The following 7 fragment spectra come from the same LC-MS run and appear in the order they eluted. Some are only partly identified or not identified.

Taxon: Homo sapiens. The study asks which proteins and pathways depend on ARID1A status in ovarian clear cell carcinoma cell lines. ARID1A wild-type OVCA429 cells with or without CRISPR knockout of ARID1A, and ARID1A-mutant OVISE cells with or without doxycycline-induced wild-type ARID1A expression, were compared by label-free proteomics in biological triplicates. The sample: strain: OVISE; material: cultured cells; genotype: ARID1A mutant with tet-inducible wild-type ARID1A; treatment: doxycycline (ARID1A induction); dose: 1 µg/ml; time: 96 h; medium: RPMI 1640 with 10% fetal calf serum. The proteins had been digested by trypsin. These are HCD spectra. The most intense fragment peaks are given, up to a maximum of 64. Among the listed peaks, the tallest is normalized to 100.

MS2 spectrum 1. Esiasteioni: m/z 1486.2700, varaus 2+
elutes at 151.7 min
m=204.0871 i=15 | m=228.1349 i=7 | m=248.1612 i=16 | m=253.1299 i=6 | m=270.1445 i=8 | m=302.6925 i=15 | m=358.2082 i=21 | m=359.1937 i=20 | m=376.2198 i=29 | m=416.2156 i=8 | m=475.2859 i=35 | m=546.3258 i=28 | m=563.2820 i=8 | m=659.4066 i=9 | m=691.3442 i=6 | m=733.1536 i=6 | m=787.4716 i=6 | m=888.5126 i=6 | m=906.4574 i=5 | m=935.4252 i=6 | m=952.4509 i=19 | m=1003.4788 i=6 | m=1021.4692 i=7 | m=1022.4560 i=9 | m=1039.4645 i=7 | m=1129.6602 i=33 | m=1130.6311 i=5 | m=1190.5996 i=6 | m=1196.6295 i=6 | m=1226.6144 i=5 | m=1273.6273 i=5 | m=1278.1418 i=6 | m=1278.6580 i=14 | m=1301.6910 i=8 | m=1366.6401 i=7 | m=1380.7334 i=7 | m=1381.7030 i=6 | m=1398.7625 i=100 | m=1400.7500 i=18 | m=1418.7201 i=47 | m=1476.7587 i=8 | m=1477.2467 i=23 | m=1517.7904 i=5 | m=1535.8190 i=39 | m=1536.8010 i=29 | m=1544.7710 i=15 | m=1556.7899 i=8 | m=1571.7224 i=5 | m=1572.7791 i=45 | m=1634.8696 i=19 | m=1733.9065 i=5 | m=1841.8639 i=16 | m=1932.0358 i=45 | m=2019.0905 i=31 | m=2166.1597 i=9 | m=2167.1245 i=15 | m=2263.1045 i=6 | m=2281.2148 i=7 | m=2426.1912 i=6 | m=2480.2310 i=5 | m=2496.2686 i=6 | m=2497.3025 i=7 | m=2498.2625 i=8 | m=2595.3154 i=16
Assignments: [(248.16, "y2"), (376.22, "y3"), (475.29, "y4"), (546.33, "y5"), (659.41, "y6"), (787.47, "y7"), (888.51, "y8"), (1129.66, "y10"), (1301.69, "y12"), (1398.76, "y13"), (1535.82, "y14"), (1634.87, "y15"), (1932.04, "y18"), (2019.09, "y19"), (2166.16, "y20"), (1278.14, "y23(2+)"), (416.22, "b4"), (563.28, "b5"), (691.34, "b6"), (952.45, "b8"), (1039.46, "b9"), (1572.78, "b14"), (1841.86, "b17"), (2496.27, "b23"), (2595.32, "b24"), (358.21, "y3-H2O"), (359.19, "y3-NH3"), (1380.73, "y13-H2O"), (1517.79, "y14-H2O"), (270.14, "b3-H2O"), (935.43, "b8-NH3"), (1021.47, "b9-H2O"), (1022.46, "b9-NH3"), (1418.72, "b13-NH3"), (1476.76, "precursor-H2O(2+)"), (1477.25, "precursor-NH3(2+)"), (228.13, "internal-VQ")]
Ranked matches:
1. TSVQFQNFSPTVVHPGDLQTQLAVQTK via the M+1 peak - 90%
Matched intensity: 75%
Bond coverage: 18 of 26

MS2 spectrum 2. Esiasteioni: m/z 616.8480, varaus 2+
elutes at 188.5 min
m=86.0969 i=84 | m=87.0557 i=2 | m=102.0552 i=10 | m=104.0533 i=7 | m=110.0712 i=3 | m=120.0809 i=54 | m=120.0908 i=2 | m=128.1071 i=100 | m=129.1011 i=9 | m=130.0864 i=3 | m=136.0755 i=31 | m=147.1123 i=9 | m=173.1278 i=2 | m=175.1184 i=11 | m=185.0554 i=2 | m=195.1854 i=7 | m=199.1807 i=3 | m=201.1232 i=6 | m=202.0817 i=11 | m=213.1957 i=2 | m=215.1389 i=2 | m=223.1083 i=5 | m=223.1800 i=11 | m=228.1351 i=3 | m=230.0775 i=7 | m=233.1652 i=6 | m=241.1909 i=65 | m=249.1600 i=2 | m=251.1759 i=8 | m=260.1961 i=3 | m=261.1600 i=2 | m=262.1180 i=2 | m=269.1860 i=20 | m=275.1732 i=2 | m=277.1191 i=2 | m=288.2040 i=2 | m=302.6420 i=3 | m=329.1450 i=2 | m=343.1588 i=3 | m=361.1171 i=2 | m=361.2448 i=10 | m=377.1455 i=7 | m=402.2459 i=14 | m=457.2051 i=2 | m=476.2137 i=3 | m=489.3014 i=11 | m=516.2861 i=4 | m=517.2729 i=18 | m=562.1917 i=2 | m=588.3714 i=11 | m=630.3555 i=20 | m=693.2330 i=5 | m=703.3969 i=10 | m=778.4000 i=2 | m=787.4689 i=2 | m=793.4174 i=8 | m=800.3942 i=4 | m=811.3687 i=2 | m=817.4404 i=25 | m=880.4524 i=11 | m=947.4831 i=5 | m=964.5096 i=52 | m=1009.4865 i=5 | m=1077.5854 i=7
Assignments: [(147.11, "y1"), (260.20, "y2"), (361.24, "y3"), (489.30, "y4"), (588.37, "y5"), (703.40, "y6"), (817.44, "y7"), (964.51, "y8"), (1077.59, "y9"), (269.19, "b2"), (129.10, "y1-H2O"), (130.09, "y1-NH3"), (947.48, "y8-NH3"), (251.18, "b2-H2O"), (128.11, "a1"), (241.19, "a2"), (202.08, "internal-ND-CO"), (215.14, "internal-TL"), (228.14, "internal-VQ"), (230.08, "internal-ND"), (233.17, "internal-LF-CO"), (261.16, "internal-LF"), (262.12, "internal-FN"), (329.15, "internal-NDV"), (343.16, "internal-DVQ"), (377.15, "internal-FND"), (457.21, "internal-NDVQ"), (476.21, "internal-FNDV"), (86.10, "immonium L/I"), (87.06, "immonium N"), (120.08, "immonium F")]
Ranked matches:
1. (+42.01)-LLFNDVQTLK - 99%
Matched intensity: 72%
Bond coverage: 9 of 9

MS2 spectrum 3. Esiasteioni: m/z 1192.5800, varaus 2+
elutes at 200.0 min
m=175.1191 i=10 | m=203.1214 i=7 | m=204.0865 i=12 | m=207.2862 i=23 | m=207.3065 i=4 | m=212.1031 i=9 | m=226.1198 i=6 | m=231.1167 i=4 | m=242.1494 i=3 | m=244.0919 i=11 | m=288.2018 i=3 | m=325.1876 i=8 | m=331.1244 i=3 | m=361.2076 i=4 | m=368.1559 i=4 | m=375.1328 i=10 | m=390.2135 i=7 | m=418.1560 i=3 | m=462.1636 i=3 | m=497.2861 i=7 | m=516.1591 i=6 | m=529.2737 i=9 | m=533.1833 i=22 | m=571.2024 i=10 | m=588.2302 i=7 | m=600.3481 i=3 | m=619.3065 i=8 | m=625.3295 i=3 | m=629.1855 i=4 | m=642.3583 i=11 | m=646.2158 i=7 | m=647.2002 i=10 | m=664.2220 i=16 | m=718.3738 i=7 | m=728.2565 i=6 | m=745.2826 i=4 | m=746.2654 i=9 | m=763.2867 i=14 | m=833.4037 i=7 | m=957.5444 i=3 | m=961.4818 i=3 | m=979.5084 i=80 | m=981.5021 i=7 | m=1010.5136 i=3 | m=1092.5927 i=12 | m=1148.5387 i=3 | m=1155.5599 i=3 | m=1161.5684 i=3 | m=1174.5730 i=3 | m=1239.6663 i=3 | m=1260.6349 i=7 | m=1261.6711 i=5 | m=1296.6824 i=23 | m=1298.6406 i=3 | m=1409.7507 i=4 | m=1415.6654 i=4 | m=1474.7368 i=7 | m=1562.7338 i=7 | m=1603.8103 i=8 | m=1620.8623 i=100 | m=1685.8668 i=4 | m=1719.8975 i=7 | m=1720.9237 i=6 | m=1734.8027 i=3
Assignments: [(361.21, "y3"), (979.51, "y9"), (1092.59, "y10"), (1239.67, "y11"), (1296.68, "y12"), (1620.86, "y15"), (533.18, "b5"), (664.22, "b6"), (763.29, "b7"), (981.50, "y18-H2O(2+)"), (516.16, "b5-NH3"), (646.22, "b6-H2O"), (647.20, "b6-NH3"), (745.28, "b7-H2O"), (746.27, "b7-NH3"), (203.12, "internal-MV-CO"), (212.10, "internal-PN"), (231.12, "internal-MV"), (244.09, "internal-NE"), (325.19, "internal-PNL"), (331.12, "internal-SNE"), (375.13, "internal-NEM"), (418.16, "internal-SSNE"), (462.16, "internal-SNEM"), (529.27, "internal-PNLGF"), (619.31, "internal-PTSSFV"), (642.36, "internal-PNLGFI")]
Ranked matches:
1. DSSNEMVPNLGFIPTSSFVVDK via the M+1 peak - 90%
Matched intensity: 66%
Bond coverage: 8 of 21

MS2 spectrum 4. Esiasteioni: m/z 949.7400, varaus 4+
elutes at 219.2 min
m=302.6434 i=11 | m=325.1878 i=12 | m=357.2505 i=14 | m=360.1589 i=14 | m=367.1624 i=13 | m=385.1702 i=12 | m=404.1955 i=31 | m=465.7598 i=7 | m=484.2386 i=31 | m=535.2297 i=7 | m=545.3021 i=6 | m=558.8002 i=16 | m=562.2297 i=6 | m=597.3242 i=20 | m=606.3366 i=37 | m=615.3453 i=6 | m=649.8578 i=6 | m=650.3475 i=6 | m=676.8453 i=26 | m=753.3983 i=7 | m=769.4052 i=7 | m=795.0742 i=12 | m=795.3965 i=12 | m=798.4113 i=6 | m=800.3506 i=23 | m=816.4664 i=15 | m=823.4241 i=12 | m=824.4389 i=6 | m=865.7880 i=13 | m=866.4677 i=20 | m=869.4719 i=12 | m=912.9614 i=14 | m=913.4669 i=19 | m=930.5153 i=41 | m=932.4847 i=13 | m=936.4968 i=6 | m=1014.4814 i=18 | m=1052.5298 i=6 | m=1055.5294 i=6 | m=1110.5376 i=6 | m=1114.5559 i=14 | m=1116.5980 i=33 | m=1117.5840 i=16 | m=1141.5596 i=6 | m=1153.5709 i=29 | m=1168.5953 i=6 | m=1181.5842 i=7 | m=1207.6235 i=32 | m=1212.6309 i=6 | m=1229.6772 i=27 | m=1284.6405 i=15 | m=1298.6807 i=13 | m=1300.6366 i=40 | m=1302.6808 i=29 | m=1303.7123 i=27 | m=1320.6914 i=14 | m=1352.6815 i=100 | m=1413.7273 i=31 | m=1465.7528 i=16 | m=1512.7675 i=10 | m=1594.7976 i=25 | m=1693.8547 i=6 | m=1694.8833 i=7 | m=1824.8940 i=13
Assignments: [(404.20, "y3"), (535.23, "y4"), (800.35, "y6"), (1014.48, "y8"), (1352.68, "y11"), (676.85, "y11(2+)"), (1465.75, "y12"), (1594.80, "y13"), (1693.85, "y14"), (1824.89, "y15"), (912.96, "y15(2+)"), (1055.53, "y18(2+)"), (606.34, "b6"), (816.47, "b8"), (930.52, "b9"), (465.76, "b9(2+)"), (1116.60, "b10"), (558.80, "b10(2+)"), (1229.68, "b11"), (615.35, "b11(2+)"), (1110.54, "y9-NH3"), (1212.63, "b11-NH3"), (1298.68, "b12-H2O"), (649.86, "b12-H2O(2+)"), (650.35, "b12-NH3(2+)"), (325.19, "internal-PLN"), (360.16, "internal-MVE"), (913.47, "y15(2+) isotope")]
Ranked matches:
1. LLGHGQPLNWISLEQN(+0.98)GIMVELPQLTIHQMPC(+57.02)K - 85%
Matched intensity: 51%
Bond coverage: 15 of 32

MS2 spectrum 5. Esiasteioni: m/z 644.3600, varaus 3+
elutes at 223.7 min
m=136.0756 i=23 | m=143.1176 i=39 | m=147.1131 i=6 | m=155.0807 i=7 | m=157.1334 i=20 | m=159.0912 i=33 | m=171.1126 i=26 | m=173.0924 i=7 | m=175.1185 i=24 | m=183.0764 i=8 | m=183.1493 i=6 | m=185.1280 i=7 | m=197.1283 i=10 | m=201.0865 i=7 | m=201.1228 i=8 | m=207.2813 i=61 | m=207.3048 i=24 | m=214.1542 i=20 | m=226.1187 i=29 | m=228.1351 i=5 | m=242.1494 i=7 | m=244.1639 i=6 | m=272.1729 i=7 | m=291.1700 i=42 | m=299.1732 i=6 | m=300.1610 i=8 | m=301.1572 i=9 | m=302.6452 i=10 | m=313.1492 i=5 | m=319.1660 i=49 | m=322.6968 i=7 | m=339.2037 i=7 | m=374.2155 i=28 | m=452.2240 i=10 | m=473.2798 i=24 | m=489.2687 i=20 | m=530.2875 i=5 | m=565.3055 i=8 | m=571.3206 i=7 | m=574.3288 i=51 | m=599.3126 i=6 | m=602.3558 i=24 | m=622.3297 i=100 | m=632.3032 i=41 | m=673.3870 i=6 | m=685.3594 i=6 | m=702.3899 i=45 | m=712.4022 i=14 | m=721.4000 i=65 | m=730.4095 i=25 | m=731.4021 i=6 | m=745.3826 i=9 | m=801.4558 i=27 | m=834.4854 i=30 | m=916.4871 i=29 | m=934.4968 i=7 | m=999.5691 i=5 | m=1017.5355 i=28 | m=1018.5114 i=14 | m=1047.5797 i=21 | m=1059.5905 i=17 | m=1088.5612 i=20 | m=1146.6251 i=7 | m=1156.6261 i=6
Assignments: [(175.12, "y1"), (374.22, "y3"), (473.28, "y4"), (574.33, "y5"), (702.39, "y6"), (801.46, "y7"), (916.49, "y8"), (1017.54, "y9"), (1088.56, "y10"), (319.17, "b2"), (489.27, "b4"), (602.36, "b5"), (673.39, "b6"), (730.41, "b7"), (685.36, "y6-NH3"), (301.16, "b2-H2O"), (712.40, "b7-H2O"), (291.17, "a2"), (242.15, "internal-GLA"), (299.17, "internal-VAQ"), (136.08, "immonium Y")]
Ranked matches:
1. (+42.01)-LYIGLAGLATDVQTVAQR - 99%
Matched intensity: 41%
Bond coverage: 14 of 17

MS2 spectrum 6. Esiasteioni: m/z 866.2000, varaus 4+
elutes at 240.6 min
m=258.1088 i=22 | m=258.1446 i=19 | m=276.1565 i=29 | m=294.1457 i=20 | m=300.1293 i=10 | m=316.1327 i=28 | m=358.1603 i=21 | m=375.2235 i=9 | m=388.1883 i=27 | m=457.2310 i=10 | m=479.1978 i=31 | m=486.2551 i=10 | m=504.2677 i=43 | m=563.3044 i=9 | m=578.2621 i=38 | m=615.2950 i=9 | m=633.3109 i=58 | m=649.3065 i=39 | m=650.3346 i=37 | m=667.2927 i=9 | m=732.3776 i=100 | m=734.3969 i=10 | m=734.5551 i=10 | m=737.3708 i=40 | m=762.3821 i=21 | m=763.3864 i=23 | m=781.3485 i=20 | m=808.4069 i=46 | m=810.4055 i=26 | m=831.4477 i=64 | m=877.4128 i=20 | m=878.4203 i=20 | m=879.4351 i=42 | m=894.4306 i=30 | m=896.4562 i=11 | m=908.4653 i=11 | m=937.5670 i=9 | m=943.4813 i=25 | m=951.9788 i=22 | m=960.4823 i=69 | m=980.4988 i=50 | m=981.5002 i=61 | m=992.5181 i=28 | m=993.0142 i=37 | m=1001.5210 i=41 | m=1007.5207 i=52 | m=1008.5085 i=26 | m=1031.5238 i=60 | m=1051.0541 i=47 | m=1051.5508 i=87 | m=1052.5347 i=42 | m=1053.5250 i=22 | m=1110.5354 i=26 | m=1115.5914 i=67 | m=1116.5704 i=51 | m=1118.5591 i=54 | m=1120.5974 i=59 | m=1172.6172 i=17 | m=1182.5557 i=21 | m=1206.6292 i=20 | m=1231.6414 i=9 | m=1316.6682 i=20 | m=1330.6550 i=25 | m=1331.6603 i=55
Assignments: [(276.16, "y2"), (375.22, "y3"), (504.27, "y4"), (633.31, "y5"), (732.38, "y6"), (831.45, "y7"), (960.48, "y8"), (1031.52, "y9"), (1118.56, "y10"), (1231.64, "y11"), (781.35, "b8"), (894.43, "b9"), (1007.52, "b10"), (1120.60, "b11"), (563.30, "b16(3+)"), (908.47, "b17(2+)"), (951.98, "b18(2+)"), (1001.52, "b19(2+)"), (1051.05, "b20(2+)"), (1115.59, "b21(2+)"), (258.14, "y2-H2O"), (486.26, "y4-H2O"), (615.30, "y5-H2O"), (992.52, "b19-H2O(2+)"), (993.01, "b19-NH3(2+)"), (1206.63, "b23-H2O(2+)"), (358.16, "internal-VEE"), (457.23, "internal-EVVE"), (1051.55, "b20(2+) isotope")]
Ranked matches:
1. GGLSDDHVLILPIGHYQSVVELSAEVVEEVEK via the M+1 peak - 90%
Matched intensity: 53%
Bond coverage: 19 of 31

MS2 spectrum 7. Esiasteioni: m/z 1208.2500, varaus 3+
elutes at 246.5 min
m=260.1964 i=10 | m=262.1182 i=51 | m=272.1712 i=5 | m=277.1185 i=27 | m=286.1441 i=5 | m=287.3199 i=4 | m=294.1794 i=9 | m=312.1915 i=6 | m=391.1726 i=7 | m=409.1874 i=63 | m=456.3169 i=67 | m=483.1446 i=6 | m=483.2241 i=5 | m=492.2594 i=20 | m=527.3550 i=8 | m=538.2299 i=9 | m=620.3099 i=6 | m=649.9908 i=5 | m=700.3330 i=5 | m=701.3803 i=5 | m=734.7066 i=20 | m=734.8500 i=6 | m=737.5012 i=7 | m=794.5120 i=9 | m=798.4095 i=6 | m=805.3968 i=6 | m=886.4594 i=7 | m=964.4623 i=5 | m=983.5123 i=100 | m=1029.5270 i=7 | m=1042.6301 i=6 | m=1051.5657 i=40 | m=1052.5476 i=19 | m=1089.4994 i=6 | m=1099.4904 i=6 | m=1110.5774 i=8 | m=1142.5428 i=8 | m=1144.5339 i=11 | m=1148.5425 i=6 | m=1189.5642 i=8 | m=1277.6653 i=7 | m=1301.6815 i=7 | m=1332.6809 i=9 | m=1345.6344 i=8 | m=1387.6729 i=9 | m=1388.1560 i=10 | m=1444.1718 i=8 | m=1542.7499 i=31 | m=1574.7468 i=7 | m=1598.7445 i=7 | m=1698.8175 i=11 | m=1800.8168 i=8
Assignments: [(260.20, "y2"), (456.32, "y4"), (527.36, "y5"), (794.51, "y8"), (1042.63, "y10"), (1542.75, "y27(2+)"), (262.12, "b2"), (409.19, "b3"), (538.23, "b4"), (391.17, "b3-H2O"), (294.18, "internal-PTL-H2O"), (312.19, "internal-PTL")]
Ranked matches:
1. NFFEPTLLC(+57.02)NVTQDMLC(+57.02)THEETFGPLAPVIK via the M+1 peak - 55%
2. NFFEPTLLC(+57.02)NVTQ(+0.98)DMLC(+57.02)THEETFGPLAPVIK - 20%
3. NFFEPTLLC(+57.02)N(+0.98)VTQDMLC(+57.02)THEETFGPLAPVIK - 15%